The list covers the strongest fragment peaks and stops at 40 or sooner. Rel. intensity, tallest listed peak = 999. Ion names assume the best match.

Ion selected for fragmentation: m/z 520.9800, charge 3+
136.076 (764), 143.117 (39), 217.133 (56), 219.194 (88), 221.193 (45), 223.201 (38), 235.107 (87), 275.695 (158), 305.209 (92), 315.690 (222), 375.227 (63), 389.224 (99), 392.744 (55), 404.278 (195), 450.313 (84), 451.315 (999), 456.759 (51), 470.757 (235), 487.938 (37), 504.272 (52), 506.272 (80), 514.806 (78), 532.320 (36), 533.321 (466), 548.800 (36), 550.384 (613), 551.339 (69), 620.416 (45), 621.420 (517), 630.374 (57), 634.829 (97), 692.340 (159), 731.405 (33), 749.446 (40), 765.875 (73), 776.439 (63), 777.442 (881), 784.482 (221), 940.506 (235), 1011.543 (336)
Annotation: 451.315 is y1; 777.442 is b4; 136.076 is imm. Y; 550.384 is y2; 621.420 is y3; 533.321 is b2; 1011.543 is b6; 940.506 is b5; 784.482 is y4; 404.278 is b1; 275.695 is y2++; 305.209 is whole tag; 235.107 is internal-YA; 514.806 is y6++; 630.374 is b3; 392.744 is y4++; 749.446 is a4
Peptide call: (itraq8)-VEPFYAVK(itraq8)
How sure: 0.99
Mods: an iTRAQ 8-plex tag on the N-terminus and an iTRAQ 8-plex tag on K8
Molecular formula: C61[13C]14H117N15[15N]2O18
Calculated monoisotopic mass: 1559.9173 Da
Bond coverage: 7 of 7
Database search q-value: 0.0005
Protein: ornithine decarboxylase (ODC2, B7G0U7)
Neutral mass: 1559.918 Da
Residues the ladder does not order: none

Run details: Origin (species): Phaeodactylum tricornutum. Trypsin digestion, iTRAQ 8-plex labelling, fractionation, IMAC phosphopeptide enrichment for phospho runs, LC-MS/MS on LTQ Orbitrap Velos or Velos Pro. Sample conditions: material: cells. Digested with trypsin. Instrument = LTQ Orbitrap Velos.